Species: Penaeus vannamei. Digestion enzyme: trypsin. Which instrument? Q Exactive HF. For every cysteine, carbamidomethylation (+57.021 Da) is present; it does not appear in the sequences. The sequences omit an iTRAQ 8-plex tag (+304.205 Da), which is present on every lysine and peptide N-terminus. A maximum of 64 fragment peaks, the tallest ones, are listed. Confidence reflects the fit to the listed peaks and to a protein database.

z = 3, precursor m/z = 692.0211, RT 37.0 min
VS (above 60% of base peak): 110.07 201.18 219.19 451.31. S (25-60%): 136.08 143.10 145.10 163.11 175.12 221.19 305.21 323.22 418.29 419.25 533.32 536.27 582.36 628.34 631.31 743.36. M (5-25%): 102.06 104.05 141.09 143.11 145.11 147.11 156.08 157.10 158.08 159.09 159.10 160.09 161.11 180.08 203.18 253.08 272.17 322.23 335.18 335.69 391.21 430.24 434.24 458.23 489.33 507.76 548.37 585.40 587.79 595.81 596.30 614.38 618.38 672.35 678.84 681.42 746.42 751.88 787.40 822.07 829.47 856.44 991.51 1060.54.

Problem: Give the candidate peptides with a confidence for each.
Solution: IDHSQEGFIN[Deamidated]GLPADR
P(correct): 0.99
Other possibilities: none

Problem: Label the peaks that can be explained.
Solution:
Imm-E 102.06
Imm-H 110.07
y1 175.12
cleaved tag 305.21
b3²⁺ 335.69
b1 418.29
y4 458.23
b6²⁺ 507.76
b2 533.32
b7²⁺ 536.27
y6 628.34
y7 743.36
y8 856.44
y10 1060.54

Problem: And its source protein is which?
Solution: Putative cell cycle control protein 50A (C7M84_016730, A0A3R7M2A1), residues 262 to 277; it is shared, with other genes numbering 1.

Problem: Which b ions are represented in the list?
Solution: b1, b2, b3, b6 and b7.